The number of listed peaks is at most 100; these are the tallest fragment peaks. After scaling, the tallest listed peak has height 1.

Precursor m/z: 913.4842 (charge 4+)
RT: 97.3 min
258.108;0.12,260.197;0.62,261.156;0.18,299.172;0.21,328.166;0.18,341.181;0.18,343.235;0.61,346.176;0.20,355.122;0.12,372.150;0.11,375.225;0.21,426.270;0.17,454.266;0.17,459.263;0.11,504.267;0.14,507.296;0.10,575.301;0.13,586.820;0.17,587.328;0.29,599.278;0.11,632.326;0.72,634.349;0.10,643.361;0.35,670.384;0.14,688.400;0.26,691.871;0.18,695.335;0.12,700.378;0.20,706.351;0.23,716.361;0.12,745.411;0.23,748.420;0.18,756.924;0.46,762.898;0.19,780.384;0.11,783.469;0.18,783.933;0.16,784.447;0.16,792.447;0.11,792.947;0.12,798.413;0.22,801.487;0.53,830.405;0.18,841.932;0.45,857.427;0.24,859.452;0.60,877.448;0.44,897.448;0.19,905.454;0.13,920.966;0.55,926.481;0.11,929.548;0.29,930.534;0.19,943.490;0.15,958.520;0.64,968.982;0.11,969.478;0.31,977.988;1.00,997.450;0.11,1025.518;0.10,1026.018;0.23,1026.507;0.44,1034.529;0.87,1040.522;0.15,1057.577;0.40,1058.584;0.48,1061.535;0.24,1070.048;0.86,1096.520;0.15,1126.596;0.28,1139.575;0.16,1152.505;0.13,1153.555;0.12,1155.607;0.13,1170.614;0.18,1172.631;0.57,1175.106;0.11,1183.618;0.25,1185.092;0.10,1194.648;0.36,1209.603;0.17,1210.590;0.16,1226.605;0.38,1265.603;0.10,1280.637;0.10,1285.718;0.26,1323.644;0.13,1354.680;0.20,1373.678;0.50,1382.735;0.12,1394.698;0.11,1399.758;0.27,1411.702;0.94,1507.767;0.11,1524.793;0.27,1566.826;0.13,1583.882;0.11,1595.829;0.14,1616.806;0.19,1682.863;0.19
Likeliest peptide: KLTPFTIQENLNLALNSASAIGC(cam)HVVNIGAEDLK
Certainty: 0.99
Runners-up: n/a
Modifications: carbamidomethylation on C23 | Theoretical neutral mass: 3649.9138 Da | Matched intensity: 72% | Cleavages seen: 27 of 33 | Neutral mass: 3649.908 Da | Order not fixed by the main ion series: K1-T3, P4-T6, H24-V25, L33-K34
Assignments: y2 260.197 | y3 375.225 | y4 504.267 | y5 575.301 | y6 632.326 | y7 745.411 | y8 859.452 | y9 958.520 | y11 1194.648 | y12 1354.680 | y13 1411.702 | y13++ 706.351 | y14 1524.793 | y14++ 762.898 | y15 1595.829 | y15++ 798.413 | y16 1682.863 | y16++ 841.932 | y17++ 877.448 | y18++ 920.966 | y19++ 977.988 | y20++ 1034.529 | y21++ 1070.048 | y22++ 1126.596 | y23++ 1183.618 | b3 343.235 | b6 688.400 | b7 801.487 | b8 929.548 | b9 1058.584 | b10 1172.631 | b10++ 586.820 | b11 1285.718 | b11++ 643.361 | b12 1399.758 | b12++ 700.378 | b13++ 756.924 | b14 1583.882 | b14++ 792.447 | y14-NH3 1507.767 | y19-H2O++ 968.982 | y19-NH3++ 969.478 | y20-H2O++ 1025.518 | y20-NH3++ 1026.018 | y21-NH3++ 1061.535 | y23-NH3++ 1175.106 | b10-NH3 1155.607 | b12-NH3 1382.735 | b12-NH3++ 691.871 | b14-NH3++ 783.933 | internal QE 258.108 | internal NLA 299.172 | internal TPF-H2O 328.166 | internal TPF 346.176 | internal GC(cam)H 355.122 | internal QEN 372.150 | internal VVNI 426.270 | internal LTPF 459.263 | internal PFTIQE 716.361 | b14++ isotope 792.947

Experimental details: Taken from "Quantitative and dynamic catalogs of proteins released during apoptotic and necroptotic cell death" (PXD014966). The sample was prepared from Homo sapiens. Recorded for this sample: time: 3 h; method: label-free. Digestion enzyme: trypsin. The fragments were produced by HCD.